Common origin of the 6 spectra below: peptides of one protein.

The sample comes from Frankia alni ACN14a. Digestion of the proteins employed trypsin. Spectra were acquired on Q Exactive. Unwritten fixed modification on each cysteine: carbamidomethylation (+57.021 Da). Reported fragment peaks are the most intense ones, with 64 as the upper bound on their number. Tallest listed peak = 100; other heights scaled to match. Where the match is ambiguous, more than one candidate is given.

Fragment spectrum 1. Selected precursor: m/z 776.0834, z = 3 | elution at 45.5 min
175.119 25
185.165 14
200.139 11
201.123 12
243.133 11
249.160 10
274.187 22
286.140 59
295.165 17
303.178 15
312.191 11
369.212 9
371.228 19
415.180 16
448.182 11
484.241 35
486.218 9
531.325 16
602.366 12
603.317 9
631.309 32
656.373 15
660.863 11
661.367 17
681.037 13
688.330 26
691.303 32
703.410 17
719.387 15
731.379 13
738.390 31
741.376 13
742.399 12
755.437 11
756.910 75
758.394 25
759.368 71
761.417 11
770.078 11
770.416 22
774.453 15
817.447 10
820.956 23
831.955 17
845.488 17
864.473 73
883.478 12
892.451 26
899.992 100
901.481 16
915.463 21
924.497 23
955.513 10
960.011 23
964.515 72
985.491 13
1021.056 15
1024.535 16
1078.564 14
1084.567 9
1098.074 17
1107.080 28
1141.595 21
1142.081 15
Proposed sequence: IGDLEASKPVRDAEAATAAVVSR, probability 99%
Ions assigned: 175.119 is y1 | 531.325 is y5 | 602.366 is y6 | 703.410 is y7 | 774.453 is y8 | 845.488 is y9 | 756.910 is y15 2+ | 820.956 is y16 2+ | 864.473 is y17 2+ | 899.992 is y18 2+ | 964.515 is y19 2+ | 1021.056 is y20 2+ | 681.037 is y20 3+ | 1078.564 is y21 2+ | 719.387 is y21 3+ | 1107.080 is y22 2+ | 738.390 is y22 3+ | 286.140 is b3 | 741.376 is b14 2+ | 955.513 is y19-H2O 2+ | 1098.074 is y22-H2O 2+ | 1024.535 is b21-NH3 2+ | 770.078 is precursor-H2O 3+ | 243.133 is int. LE | 415.180 is int. GDLE | 770.416 is precursor-H2O 3+ 13C

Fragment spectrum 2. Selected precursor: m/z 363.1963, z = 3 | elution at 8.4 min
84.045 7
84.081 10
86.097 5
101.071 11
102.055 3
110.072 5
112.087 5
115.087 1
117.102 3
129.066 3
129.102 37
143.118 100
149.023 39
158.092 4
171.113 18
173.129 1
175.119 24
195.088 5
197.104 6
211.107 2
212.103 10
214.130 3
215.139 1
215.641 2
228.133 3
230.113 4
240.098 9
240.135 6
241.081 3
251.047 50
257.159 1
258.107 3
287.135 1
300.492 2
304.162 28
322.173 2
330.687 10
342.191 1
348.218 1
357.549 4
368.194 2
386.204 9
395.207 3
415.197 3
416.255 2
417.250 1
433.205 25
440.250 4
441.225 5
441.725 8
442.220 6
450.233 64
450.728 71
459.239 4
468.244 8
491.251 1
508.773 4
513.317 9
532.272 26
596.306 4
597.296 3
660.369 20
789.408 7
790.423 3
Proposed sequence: AVQEKVEER, probability 99%
Ions assigned: 175.119 is y1 | 304.162 is y2 | 433.205 is y3 | 532.272 is y4 | 660.369 is y5 | 330.687 is y5 2+ | 789.408 is y6 | 395.207 is y6 2+ | 459.239 is y7 2+ | 508.773 is y8 2+ | 171.113 is b2 | 158.092 is y1-NH3 | 287.135 is y2-NH3 | 415.197 is y3-H2O | 322.173 is y5-NH3 2+ | 386.204 is y6-H2O 2+ | 450.233 is y7-H2O 2+ | 450.728 is y7-NH3 2+ | 143.118 is a2 | 228.133 is int. VQ | 230.113 is int. QE-CO | 240.098 is int. QE-H2O | 258.107 is int. QE | 84.045 is imm(E-H2O) | 84.081 is imm(K-NH3) | 101.071 is imm(Q) | 102.055 is imm(E) | 112.087 is imm(R-NH3)

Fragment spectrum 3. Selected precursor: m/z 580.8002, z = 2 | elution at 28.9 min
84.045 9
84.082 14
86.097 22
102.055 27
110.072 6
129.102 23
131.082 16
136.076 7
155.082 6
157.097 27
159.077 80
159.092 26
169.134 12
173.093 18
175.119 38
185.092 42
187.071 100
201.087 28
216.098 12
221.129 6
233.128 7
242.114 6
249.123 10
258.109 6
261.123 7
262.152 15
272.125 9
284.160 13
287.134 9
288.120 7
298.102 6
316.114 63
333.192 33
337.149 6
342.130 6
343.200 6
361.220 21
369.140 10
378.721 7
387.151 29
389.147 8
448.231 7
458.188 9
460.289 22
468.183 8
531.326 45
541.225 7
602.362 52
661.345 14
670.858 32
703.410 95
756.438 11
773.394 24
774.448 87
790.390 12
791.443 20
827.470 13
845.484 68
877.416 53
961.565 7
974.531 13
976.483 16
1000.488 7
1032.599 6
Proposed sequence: DAEAATAAVVSR, probability 99%
Ions assigned: 175.119 is y1 | 262.152 is y2 | 361.220 is y3 | 460.289 is y4 | 531.326 is y5 | 602.362 is y6 | 703.410 is y7 | 774.448 is y8 | 845.484 is y9 | 974.531 is y10 | 187.071 is b2 | 316.114 is b3 | 387.151 is b4 | 458.188 is b5 | 343.200 is y7-H2O 2+ | 756.438 is y8-H2O | 378.721 is y8-H2O 2+ | 827.470 is y9-H2O | 298.102 is b3-H2O | 369.140 is b4-H2O | 541.225 is b6-H2O | 159.077 is a2 | 288.120 is a3 | 155.082 is int. AT-H2O | 173.093 is int. AT | 201.087 is int. AE | 272.125 is int. AEA | 84.045 is imm(E-H2O) | 102.055 is imm(E)
Apparently also in the isolation window: SPVSETAWQR [z=2] - 185.092 is b2 | 284.160 is b3 | 661.345 is y5 | 790.390 is y6 | 877.416 is y7 | 976.483 is y8

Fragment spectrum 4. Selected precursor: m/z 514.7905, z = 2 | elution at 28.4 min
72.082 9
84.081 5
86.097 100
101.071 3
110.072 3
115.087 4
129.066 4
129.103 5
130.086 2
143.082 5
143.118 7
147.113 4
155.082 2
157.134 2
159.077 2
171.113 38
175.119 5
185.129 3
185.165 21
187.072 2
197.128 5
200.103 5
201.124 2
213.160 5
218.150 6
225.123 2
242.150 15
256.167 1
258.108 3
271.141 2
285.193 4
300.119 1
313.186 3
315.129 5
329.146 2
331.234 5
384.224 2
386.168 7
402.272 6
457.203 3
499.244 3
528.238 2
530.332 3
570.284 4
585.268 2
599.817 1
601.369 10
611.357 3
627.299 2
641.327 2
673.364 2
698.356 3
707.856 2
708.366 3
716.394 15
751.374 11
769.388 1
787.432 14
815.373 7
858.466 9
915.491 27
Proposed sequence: IGAADAQALAK, probability 99%
Ions assigned: 147.113 is y1 | 218.150 is y2 | 331.234 is y3 | 402.272 is y4 | 530.332 is y5 | 601.369 is y6 | 716.394 is y7 | 787.432 is y8 | 858.466 is y9 | 915.491 is y10 | 171.113 is b2 | 242.150 is b3 | 313.186 is b4 | 129.103 is y1-H2O | 130.086 is y1-NH3 | 201.124 is y2-NH3 | 143.118 is a2 | 285.193 is a4 | 115.087 is int. AA-CO | 129.066 is int. GA | 143.082 is int. AA | 157.134 is int. AL-CO | 159.077 is int. AD-CO | 185.129 is int. AL | 187.072 is int. AD | 200.103 is int. AQ | 256.167 is int. ALA | 258.108 is int. AAD | 271.141 is int. AQA | 315.129 is int. DAQ | 329.146 is int. AADA | 384.224 is int. AQAL | 386.168 is int. ADAQ | 84.081 is imm(K-NH3) | 86.097 is imm(L/I) | 101.071 is imm(Q)

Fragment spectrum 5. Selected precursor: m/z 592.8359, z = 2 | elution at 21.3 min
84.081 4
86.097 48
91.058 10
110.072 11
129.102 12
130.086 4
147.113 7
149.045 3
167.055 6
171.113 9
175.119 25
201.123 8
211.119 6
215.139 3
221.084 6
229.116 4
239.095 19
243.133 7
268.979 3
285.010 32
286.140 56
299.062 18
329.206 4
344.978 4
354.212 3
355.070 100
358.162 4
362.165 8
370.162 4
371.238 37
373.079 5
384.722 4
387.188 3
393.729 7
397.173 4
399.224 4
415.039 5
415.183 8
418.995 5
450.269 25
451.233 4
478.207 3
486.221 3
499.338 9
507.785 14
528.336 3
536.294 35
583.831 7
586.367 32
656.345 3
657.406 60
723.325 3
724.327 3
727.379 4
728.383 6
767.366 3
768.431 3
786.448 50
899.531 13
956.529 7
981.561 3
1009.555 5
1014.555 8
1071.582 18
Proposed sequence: IGDLEASKPVR, probability 99%
Ions assigned: 175.119 is y1 | 371.238 is y3 | 499.338 is y4 | 586.367 is y5 | 657.406 is y6 | 329.206 is y6 2+ | 786.448 is y7 | 393.729 is y7 2+ | 899.531 is y8 | 450.269 is y8 2+ | 1014.555 is y9 | 507.785 is y9 2+ | 1071.582 is y10 | 536.294 is y10 2+ | 171.113 is b2 | 286.140 is b3 | 399.224 is b4 | 354.212 is y3-NH3 | 768.431 is y7-H2O | 384.722 is y7-H2O 2+ | 583.831 is precursor-H2O 2+ | 201.123 is int. DL-CO | 215.139 is int. LE-CO | 229.116 is int. DL | 243.133 is int. LE | 358.162 is int. DLE | 415.183 is int. GDLE | 84.081 is imm(K-NH3) | 86.097 is imm(L/I)

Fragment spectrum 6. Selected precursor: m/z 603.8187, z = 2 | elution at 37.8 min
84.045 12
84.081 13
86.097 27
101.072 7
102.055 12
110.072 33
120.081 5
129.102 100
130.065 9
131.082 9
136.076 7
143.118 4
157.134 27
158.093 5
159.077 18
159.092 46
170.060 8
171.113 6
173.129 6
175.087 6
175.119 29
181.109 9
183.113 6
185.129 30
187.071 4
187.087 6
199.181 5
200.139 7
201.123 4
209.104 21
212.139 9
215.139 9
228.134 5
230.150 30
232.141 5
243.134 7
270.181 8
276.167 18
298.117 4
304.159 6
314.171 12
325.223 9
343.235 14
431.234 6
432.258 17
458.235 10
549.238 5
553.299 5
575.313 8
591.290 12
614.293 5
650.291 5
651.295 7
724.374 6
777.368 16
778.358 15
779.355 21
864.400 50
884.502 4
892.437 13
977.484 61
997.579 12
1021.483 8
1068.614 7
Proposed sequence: TKLSWWETR, probability 99%
Ions assigned: 175.119 is y1 | 276.167 is y2 | 591.290 is y4 | 777.368 is y5 | 864.400 is y6 | 977.484 is y7 | 553.299 is y8 2+ | 230.150 is b2 | 343.235 is b3 | 158.093 is y1-NH3 | 212.139 is b2-H2O | 325.223 is b3-H2O | 84.045 is imm(E-H2O) | 84.081 is imm(K-NH3) | 86.097 is imm(L/I) | 102.055 is imm(E) | 159.092 is imm(W)

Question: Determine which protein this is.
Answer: Uroporphyrin-III C-methyltransferase (hemD, Q0RS15).

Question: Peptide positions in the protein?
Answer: IGDLEASKPVR (61-71), IGDLEASKPVRDAEAATAAVVSR (61-83), DAEAATAAVVSR (72-83), IGAADAQALAK (103-113), TKLSWWETR (317-325), AVQEKVEER (397-405).

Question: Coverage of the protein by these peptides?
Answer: Of 606 residues, they cover 52 (9%).